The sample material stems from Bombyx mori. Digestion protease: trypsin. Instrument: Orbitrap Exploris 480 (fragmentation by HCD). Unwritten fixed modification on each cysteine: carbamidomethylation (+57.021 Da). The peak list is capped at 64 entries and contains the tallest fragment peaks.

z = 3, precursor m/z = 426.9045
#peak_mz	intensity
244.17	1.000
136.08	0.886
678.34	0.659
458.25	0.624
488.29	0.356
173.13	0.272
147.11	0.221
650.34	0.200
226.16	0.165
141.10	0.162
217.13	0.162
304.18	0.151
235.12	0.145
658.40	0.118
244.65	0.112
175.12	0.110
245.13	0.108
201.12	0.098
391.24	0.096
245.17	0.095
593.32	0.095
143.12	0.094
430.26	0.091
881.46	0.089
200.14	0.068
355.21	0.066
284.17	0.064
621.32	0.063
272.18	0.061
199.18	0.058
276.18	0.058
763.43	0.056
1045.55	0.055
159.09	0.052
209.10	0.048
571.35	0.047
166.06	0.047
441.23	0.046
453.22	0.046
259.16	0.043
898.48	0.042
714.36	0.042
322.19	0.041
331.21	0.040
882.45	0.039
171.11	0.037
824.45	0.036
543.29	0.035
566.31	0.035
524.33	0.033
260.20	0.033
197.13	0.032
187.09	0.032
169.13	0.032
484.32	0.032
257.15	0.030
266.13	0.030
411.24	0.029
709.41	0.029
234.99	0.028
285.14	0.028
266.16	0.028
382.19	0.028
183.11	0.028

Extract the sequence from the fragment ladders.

The precursor m/z of 426.9045 at charge 3+ translates to a neutral mass of 1277.692 Da.

Start at 19.018 (water plus a proton) and follow the y series from the C-terminus:
y1 147.11: +128.09 = K
y2 244.17: +97.06 = P
y3 391.24: +147.07 = F
y4 488.29: +97.05 = P
y6 658.40: +170.11 = perhaps A + V, or G + L/I (order unknown)
MH+ exceeds the last y ion by 620.30, corresponding to a gap, not read here

b series, N-terminal end first, starting from the mass of a proton (1.007):
b2 304.18: +303.17 = perhaps F + R (order unknown)
b4 458.25: +154.07 = perhaps G + P (order unknown)
b5 621.32: +163.07 = Y
b6 678.34: +57.02 = G

Joining the ladders at b 678.34 and y 488.29: 113.08 = L/I

That gives [303.17][154.07]YGLPFPK; these steps do not settle the rest. Each L may be isoleucine.

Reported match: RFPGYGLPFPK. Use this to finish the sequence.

- RF: calculated 303.170, observed 303.17
- PG: calculated 154.074, observed 154.07
The peptide's calculated mass is 1277.692 Da.

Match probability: 99%
Peaks accounted for: 136.08 -> imm. Y | 143.12 -> internal-GL-CO | 147.11 -> y1 | 171.11 -> internal-GL | 226.16 -> y2-H2O | 244.17 -> y2 | 244.65 -> y4^2 | 276.18 -> a2 | 304.18 -> b2 | 391.24 -> y3 | 411.24 -> y7^2 | 430.26 -> a4 | 458.25 -> b4 | 488.29 -> y4 | 593.32 -> a5 | 621.32 -> b5 | 650.34 -> a6 | 658.40 -> y6 | 678.34 -> b6